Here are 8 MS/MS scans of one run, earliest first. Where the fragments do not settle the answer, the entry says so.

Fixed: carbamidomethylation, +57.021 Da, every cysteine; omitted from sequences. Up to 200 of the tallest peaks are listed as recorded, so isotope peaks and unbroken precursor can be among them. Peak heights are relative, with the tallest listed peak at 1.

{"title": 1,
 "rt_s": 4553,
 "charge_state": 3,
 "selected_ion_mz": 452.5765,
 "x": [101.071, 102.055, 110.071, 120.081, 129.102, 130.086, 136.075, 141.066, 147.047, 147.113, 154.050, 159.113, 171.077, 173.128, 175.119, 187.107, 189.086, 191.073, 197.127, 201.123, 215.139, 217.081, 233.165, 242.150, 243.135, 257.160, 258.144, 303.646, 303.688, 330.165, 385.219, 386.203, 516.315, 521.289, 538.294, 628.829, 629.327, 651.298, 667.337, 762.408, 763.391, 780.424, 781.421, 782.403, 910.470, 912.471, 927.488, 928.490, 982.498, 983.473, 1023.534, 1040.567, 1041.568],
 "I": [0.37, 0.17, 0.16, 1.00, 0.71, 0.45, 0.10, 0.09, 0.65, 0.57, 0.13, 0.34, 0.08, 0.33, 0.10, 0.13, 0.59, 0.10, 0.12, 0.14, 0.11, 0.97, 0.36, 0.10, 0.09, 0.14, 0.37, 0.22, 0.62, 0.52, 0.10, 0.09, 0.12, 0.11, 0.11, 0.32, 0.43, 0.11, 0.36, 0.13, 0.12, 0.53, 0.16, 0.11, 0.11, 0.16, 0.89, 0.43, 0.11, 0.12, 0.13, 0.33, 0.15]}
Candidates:
#1 VSELFLELQQK plus a sodium ion in place of a proton (+21.982 Da), site not determined - 0.90
Interpreted peaks:
101.071	Q immonium
102.055	E immonium
120.081	F immonium
129.102	y1-H2O
130.086	y1-NH3
147.113	y1
159.113	a2
187.107	b2
189.086	int. SE-CO
215.139	int. EL-CO
217.081	int. SE
242.150	int. LQ
243.135	int. EL
257.160	y2-H2O
258.144	y2-NH3
330.165	int. SEL
385.219	y3-H2O
386.203	y3-NH3
516.315	y4
628.829	y10^2
629.327	y10^2 iso1
667.337	y5
762.408	y6-H2O
763.391	y6-NH3
780.424	y6
781.421	y6 iso1
910.470	y7-NH3
927.488	y7
928.490	y7 iso1
1023.534	y8-NH3
1040.567	y8
1041.568	y8 iso1

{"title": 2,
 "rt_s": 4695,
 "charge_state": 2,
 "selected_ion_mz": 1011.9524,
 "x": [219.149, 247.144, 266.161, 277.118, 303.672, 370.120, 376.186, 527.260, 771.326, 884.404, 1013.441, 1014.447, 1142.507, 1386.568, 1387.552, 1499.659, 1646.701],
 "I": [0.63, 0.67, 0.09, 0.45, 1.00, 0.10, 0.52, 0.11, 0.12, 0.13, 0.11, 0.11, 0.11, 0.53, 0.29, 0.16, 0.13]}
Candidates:
#1 VFEFLDEEEIEDENHK isolated at M+1 - 0.99
Cleavages seen: 8 of 15
Interpreted peaks:
219.149	a2
247.144	b2
266.161	y2-H2O
277.118	int. FE
376.186	b3
527.260	y4
771.326	y6
884.404	y7
1142.507	y9
1386.568	y11
1499.659	y12
1646.701	y13

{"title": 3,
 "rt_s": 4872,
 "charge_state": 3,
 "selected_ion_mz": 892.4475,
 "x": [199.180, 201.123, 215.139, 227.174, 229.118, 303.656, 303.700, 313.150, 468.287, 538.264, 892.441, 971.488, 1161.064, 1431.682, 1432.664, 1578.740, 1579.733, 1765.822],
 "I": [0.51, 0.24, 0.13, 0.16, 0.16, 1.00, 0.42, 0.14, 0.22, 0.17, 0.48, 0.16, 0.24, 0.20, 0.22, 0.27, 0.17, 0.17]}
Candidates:
#1 LIQPSQ(+0.98)GSVSVFGSSTQSEWTHALK - 0.45
#2 LIQPSQGSVSVFGSSTQ(+0.98)SEWTHALK - 0.25
#3 LIQ(+0.98)PSQGSVSVFGSSTQSEWTHALK - 0.15
#4 LIQPSQGSVSVFGSSTQSEWTHALK isolated at M+1 - 0.05
Interpreted peaks (best match):
199.180	a2
227.174	b2
313.150	int. QPS
468.287	y4
892.441	parent^3
971.488	y8
1161.064	y22^2
1431.682	y13
1578.740	y14
1579.733	y14 iso1

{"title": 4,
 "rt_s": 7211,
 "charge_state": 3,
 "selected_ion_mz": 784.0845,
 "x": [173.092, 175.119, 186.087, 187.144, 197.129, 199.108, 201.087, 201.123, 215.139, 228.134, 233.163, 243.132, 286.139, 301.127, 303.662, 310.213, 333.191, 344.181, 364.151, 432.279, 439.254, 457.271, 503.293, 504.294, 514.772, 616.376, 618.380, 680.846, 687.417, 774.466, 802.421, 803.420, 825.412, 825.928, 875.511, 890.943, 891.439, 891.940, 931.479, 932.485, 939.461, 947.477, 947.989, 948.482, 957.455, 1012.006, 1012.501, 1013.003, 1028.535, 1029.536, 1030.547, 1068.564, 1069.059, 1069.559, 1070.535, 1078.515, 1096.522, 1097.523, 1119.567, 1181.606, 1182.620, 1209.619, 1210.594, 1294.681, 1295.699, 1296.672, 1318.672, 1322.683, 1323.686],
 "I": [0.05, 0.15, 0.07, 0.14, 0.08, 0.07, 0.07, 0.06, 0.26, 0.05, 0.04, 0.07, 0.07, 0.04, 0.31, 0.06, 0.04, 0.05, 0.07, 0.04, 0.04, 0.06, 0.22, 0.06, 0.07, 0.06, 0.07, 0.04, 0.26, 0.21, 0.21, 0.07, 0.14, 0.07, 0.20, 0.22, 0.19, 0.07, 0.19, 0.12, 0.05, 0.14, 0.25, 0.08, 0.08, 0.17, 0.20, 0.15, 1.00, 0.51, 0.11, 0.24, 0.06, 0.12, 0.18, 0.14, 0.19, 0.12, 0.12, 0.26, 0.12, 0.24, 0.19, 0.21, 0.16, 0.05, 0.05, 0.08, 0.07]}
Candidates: unknown

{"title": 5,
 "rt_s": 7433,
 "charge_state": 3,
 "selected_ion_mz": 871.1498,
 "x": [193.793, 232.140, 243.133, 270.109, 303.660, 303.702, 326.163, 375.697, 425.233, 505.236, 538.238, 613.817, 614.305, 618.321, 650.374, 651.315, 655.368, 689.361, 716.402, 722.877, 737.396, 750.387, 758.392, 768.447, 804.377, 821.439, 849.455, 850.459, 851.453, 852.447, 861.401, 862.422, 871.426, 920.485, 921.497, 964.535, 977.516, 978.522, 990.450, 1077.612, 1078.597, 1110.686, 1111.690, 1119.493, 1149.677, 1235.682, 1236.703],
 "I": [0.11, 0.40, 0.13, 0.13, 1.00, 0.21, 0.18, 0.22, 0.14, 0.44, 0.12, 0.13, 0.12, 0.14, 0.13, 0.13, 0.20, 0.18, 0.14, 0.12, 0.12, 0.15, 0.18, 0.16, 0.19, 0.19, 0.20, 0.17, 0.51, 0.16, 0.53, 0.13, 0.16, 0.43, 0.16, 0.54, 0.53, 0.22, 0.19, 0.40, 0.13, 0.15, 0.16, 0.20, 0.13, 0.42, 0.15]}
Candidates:
#1 RDEHIVVAGPSTLSALLNSLSVGFK isolated at M+1 - 0.90
Cleavages seen: 11 of 24
Interpreted peaks:
326.163	b5^2
375.697	b6^2
425.233	b7^2
538.238	b4
650.374	y6
651.315	b5
716.402	y14-H2O^2
722.877	b14-H2O^2
750.387	b6
758.392	b15-H2O^2
849.455	b7
850.459	b7 iso1
851.453	y8
920.485	b8
921.497	b8 iso1
964.535	y9
977.516	b9
978.522	b9 iso1
1077.612	y10
1235.682	y12

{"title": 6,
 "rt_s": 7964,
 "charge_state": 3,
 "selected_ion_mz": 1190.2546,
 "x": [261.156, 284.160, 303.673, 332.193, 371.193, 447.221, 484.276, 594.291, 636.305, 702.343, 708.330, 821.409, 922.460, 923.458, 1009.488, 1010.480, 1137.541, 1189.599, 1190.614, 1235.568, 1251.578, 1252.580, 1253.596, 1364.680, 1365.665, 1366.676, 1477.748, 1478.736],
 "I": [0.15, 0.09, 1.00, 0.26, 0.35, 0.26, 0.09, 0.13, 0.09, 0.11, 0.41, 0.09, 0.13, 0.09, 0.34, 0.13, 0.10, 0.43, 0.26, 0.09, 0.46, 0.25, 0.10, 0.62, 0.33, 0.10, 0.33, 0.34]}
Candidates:
#1 LTSSITSGSMFYLTN(+0.98)TSANIILNQSTLNFDANK isolated at M+1 - 0.40
#2 LTSSITSGSMFYLTNTSAN(+0.98)IILNQSTLNFDANK isolated at M+1 - 0.35
#3 LTSSITSGSMFYLTNTSANIILNQSTLNFDANK isolated at M+2 - 0.10
Interpreted peaks (best match):
261.156	y2
284.160	b3-H2O
332.193	y3
371.193	b4-H2O
447.221	y4
484.276	b5-H2O
594.291	y5
708.330	y6
821.409	y7
922.460	y8
923.458	y8 iso1
1009.488	y9
1137.541	y10
1251.578	y11
1252.580	y11 iso1
1364.680	y12
1477.748	y13

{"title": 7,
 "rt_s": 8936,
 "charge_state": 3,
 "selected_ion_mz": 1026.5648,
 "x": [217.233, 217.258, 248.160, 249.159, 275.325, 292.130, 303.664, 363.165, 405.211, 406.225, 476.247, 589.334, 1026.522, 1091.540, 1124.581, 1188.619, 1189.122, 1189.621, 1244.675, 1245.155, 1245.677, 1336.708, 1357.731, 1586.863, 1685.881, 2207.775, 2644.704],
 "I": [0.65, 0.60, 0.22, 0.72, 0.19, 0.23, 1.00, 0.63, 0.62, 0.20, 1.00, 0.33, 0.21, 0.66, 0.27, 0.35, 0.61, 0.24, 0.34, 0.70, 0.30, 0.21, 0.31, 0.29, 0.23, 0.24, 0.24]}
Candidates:
#1 IYQAILGAAQ(+0.98)TVYVLDDALRQDLAQVTK - 0.60
#2 IYQAILGAAQTVYVLDDALRQ(+0.98)DLAQVTK - 0.10
#3 IYQAILGAAQTVYVLDDALRQDLAQVTK isolated at M+1 - 0.10
#4 IYQAILGAAQTVYVLDDALRQDLAQ(+0.98)VTK - 0.10
Interpreted peaks (best match):
248.160	y2
249.159	a2
292.130	int. YQ
363.165	int. YQA
405.211	b3
476.247	b4
589.334	b5
1124.581	y20^2
1188.619	y22^2
1189.122	y22^2 iso1
1189.621	y22^2 iso2
1245.155	y23^2
1357.731	y12

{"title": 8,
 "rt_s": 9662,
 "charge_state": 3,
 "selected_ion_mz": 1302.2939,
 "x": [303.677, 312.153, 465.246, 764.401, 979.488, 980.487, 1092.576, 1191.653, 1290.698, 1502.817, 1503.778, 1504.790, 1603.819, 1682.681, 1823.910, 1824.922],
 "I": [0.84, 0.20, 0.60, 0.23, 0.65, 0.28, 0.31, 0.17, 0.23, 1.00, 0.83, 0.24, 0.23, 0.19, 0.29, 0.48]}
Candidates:
#1 TGTTETNFDSNLASDQWVIGYTPDVVISQWLGFNK isolated at M+1 - 0.70
#2 TGTTETN(+0.98)FDSNLASDQWVIGYTPDVVISQWLGFNK - 0.10
#3 TGTTETNFDSN(+0.98)LASDQWVIGYTPDVVISQWLGFNK - 0.10
Interpreted peaks (best match):
312.153	int. PDV
465.246	y4
764.401	y6
979.488	y8
980.487	y8 iso1
1092.576	y9
1191.653	y10
1290.698	y11
1502.817	y13
1603.819	y14
1682.681	b16
1823.910	y16
1824.922	y16 iso1

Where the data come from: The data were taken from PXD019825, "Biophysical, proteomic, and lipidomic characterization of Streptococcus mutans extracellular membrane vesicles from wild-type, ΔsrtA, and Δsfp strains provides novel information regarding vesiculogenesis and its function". The sample comes from Streptococcus mutans serotype C. Experimental condition: material: cytoplasmic membrane; medium: Terleckyj defined medium; genotype: wild type. Cleaved with trypsin. These spectra were measured on Q Exactive HF.